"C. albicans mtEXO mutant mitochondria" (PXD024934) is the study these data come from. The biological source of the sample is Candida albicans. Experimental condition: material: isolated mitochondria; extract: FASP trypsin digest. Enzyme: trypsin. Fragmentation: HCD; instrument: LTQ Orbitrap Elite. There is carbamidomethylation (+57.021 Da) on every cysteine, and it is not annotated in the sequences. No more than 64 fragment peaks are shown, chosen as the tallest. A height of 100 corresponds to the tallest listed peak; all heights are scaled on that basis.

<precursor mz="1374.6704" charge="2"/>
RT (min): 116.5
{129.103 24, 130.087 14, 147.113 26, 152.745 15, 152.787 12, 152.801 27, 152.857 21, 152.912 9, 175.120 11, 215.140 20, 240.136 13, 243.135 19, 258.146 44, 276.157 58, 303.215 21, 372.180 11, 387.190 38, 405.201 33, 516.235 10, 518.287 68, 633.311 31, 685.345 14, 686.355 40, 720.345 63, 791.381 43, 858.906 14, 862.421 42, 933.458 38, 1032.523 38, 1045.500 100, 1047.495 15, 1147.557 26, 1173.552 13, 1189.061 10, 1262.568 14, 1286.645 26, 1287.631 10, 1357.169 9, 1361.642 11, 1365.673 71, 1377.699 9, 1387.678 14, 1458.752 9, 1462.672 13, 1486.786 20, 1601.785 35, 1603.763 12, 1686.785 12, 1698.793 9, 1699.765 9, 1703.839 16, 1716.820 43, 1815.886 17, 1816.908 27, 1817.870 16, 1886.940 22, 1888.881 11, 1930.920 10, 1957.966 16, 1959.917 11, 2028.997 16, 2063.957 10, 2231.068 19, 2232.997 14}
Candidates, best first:
  EIESARPFDQLTVDDVAAASDLEEK (0.98)
Modified residues: none
Calculated mass: 2747.3137 Da
Precursor error: +4.5 ppm
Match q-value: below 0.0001
Protein match: ATP synthase subunit d, mitochondrial (ATP7, Q59PV8)
Neutral mass: 2747.326 Da
Peaks accounted for: y1 = 147.113, y2 = 276.157, y3 = 405.201, y4 = 518.287, y5 = 633.311, y6 = 720.345, y7 = 791.381, y8 = 862.421, y9 = 933.458, y10 = 1032.523, y11 = 1147.557, y12 = 1262.568, y13 = 1361.642, y16 = 1703.839, b2 = 243.135, b3 = 372.180, b6 = 686.355, b9 = 1045.500, b10 = 1173.552, b11 = 1286.645, b12 = 1387.678, b14 = 1601.785, b15 = 1716.820, b15++ = 858.906, b16 = 1815.886, b17 = 1886.940, b18 = 1957.966, b19 = 2028.997, b21 = 2231.068, y1-H2O = 129.103, y1-NH3 = 130.087, y2-H2O = 258.146, y3-H2O = 387.190, b12-H2O++ = 685.345, b15-H2O = 1698.793, b15-NH3 = 1699.765, a2 = 215.140, parent-H2O++ = 1365.673